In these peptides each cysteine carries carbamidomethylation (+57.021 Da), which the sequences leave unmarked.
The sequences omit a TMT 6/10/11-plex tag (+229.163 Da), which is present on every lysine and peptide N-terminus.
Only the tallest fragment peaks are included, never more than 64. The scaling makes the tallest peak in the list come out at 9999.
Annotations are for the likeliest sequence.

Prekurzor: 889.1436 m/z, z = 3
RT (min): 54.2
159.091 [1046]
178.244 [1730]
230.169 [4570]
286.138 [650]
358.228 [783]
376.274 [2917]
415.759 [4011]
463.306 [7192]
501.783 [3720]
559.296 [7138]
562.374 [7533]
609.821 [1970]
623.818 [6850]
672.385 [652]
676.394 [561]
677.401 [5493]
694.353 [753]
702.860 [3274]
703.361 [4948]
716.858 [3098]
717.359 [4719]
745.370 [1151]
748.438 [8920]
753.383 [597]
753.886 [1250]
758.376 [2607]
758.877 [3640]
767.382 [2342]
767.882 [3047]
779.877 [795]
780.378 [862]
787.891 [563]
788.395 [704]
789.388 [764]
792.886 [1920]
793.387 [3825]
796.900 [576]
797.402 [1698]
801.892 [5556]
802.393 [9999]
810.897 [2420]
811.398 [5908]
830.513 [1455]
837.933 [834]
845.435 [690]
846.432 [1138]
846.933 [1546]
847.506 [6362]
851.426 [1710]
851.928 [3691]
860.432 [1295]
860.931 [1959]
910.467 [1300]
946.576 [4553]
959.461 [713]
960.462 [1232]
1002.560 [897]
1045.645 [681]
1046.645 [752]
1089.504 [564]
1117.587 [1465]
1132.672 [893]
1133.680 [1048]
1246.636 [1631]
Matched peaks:
376.27 → y1
463.31 → y2
562.37 → y3
677.40 → y4
748.44 → y5
847.51 → y6
946.58 → y7
1045.65 → y8
1132.67 → y9
358.23 → b1
830.51 → b3
415.76 → b3^2+
1002.56 → b5
501.78 → b5^2+
1117.59 → b6
559.30 → b6^2+
1246.64 → b7
623.82 → b7^2+
716.86 → b8^2+
767.38 → b9^2+
810.90 → b10^2+
860.43 → b11^2+
758.38 → b9-H2O^2+
801.89 → b10-H2O^2+
851.43 → b11-H2O^2+
286.14 → int VAN(+0.98)
159.09 → immonium W
230.17 → tag ion
717.36 → b8^2+ isotope
758.88 → b9-H2O^2+ isotope
767.88 → b9^2+ isotope
802.39 → b10-H2O^2+ isotope
860.93 → b11^2+ isotope
1046.65 → y8 isotope
1133.68 → y9 isotope
Rank 1: QKDGDDEWTSVVVAN(+0.98)VSK
Confidence: 99%
Lower-ranked matches: none
Mods: deamidation on N15
Molecular formula: C108[13C]12H192N25[15N]3O39
Monoisotopic mass: 2664.4215 Da
Precursor error: -4.7 ppm
Bond coverage: 15 of 17
Measured neutral mass: 2664.409 Da

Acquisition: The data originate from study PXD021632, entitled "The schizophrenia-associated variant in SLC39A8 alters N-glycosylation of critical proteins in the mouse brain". The study asks whether the schizophrenia-associated A391T variant of the manganese transporter SLC39A8 changes protein N-glycosylation in the brain, using homozygous knock-in mice compared with wild type. Cortex N-glycopeptides from several mice were enriched, TMT-labelled, pooled and fractionated by high-pH reversed phase. These runs are fractions of one multiplexed pool. Sample conditions: organism: Mus musculus; material: cerebral cortex; time: adult; extract: N-glycopeptides (HILIC and multi-lectin enrichment, PNGase F deglycosylated); fraction: 8. Proteolysis was carried out with trypsin. Instrument: Orbitrap Fusion Lumos; fragmentation: HCD.